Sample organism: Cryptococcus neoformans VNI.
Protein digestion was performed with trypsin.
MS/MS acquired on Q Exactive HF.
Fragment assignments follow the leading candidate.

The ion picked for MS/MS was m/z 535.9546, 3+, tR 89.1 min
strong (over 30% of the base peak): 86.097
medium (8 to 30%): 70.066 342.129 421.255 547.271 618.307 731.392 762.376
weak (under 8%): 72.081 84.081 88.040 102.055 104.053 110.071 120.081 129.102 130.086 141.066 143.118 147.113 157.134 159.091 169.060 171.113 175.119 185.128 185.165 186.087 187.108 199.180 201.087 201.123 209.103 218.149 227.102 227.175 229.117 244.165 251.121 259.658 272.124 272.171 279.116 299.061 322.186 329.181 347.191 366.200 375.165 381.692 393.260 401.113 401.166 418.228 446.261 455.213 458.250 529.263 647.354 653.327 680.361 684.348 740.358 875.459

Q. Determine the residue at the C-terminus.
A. Lysine, written K.

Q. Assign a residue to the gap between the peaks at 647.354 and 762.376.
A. Gap of 115.022 observed, consistent with residue mass 115.027 for aspartate (D).

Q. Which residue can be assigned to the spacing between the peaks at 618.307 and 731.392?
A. Observed difference: 113.085. Matching residue: leucine or isoleucine (L/I). Residue mass: 113.084.

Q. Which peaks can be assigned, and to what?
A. 70.07: P immonium, 72.08: V immonium, 84.08: K-NH3 immonium, 86.10: L/I immonium, 88.04: D immonium, 102.06: E immonium, 110.07: H immonium, 129.10: y(1)-H2O, 130.09: y(1)-NH3, 147.11: y(1), 157.13: internal-AL-CO, 185.13: internal-AL, 199.18: internal-LL-CO, 201.09: internal-AE, 201.12: y(2)-NH3, 209.10: b(2), 218.15: y(2), 227.10: internal-PE, 227.18: internal-LL, 229.12: internal-DL, 259.66: b(5) 2+, 272.12: internal-AEA, 322.19: b(3), 329.18: y(3)-H2O, 342.13: internal-PED, 347.19: y(3), 366.20: y(7) 2+, 381.69: b(7) 2+, 393.26: a(4), 401.17: internal-AEAE, 418.23: y(4), 421.26: b(4), 455.21: internal-PEDL, 529.26: y(5)-H2O, 547.27: y(5), 618.31: y(6), 647.35: b(6), 731.39: y(7), 762.38: b(7), 875.46: b(8)

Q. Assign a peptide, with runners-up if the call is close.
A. HALVPEDLLAEAEAK
Certainty: 99%

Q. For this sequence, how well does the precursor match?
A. The calculated value is m/z 535.9543, and the resulting error is +0.6 ppm.